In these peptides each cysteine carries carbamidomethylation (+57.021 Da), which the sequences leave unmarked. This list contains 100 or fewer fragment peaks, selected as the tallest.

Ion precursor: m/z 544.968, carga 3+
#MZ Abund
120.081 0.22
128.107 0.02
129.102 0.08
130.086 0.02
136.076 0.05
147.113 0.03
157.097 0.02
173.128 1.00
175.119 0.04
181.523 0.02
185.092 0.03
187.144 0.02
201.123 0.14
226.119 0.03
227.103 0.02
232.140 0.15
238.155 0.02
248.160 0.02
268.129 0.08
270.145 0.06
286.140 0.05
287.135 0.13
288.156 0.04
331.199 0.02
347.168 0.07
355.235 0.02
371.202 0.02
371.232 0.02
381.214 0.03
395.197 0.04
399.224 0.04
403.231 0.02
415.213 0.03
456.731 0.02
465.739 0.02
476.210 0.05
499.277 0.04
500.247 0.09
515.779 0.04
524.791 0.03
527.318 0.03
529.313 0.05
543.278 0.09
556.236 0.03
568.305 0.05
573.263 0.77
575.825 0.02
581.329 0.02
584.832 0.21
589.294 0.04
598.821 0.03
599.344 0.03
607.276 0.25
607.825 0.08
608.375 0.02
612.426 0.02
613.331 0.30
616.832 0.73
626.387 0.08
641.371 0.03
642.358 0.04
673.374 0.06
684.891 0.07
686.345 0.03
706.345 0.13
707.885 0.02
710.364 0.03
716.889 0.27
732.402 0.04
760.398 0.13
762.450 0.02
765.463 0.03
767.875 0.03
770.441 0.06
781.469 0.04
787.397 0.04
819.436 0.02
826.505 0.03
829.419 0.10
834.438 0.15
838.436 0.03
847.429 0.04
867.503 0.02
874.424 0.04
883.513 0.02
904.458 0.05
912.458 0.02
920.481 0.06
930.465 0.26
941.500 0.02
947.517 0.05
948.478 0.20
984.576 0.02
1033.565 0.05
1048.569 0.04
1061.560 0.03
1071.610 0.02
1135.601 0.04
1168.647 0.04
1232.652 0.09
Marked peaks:
129.102  y1-18
130.086  y1-17
147.113  y1
157.097  internal PS-28
173.128  a2
185.092  internal PS
201.123  b2
248.160  y2
268.129  internal PST-18
270.145  b3-18
286.140  internal PST
288.156  b3
331.199  y3-64
395.197  y3
399.224  internal LPST
515.779  y9-18^2
524.791  y9^2
527.318  internal PSTIK
543.278  y5-64
568.305  y10^2
584.832  y11-64^2
607.276  y5
607.825  y11-18^2
616.832  y11^2
626.387  internal PSTIKV
641.371  y12-64^2
673.374  y12^2
684.891  y13-64^2
706.345  y6
707.885  y13-18^2
716.889  y13^2
770.441  y7-64
834.438  y7
947.517  y8
984.576  y9-64
1048.569  y9
1071.610  y10-64
1135.601  y10
1232.652  y11
Ranking: {"SLSLPSTIKVPDM(+15.99)TK": "99%"}
PTMs: oxidation on M13
Elemental formula: C71H125N17O24S
Matched intensity: 52%
Source protein: Uncharacterized protein (KIW84_052904, A0A9D4WRB0)
Taxon: Pisum sativum
Neutral mass: 1631.882 Da
Residues the ladder does not order: S1-L2, P11-D12
Probable co-eluting peptide: RVDELFSTIPEDGR, 3+, precursor 545.28. Ions: y1 175.119, y2 232.140, y3 347.168, b3 371.202, y4 476.210, b4 500.247, y5 573.263, b5 613.331, y6 686.345, b6 760.398, y7 787.397, b7 847.429, y8 874.424, b8 948.478, b9 1061.560

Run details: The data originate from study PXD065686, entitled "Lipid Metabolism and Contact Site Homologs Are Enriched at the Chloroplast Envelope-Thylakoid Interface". The sample analysed here came from Lathyrus oleraceus. Sample details: material: chloroplast membrane fraction; extract: sucrose gradient membrane fraction, in-gel tryptic digest. The enzyme used for digestion was trypsin. MS instrument: Orbitrap Eclipse.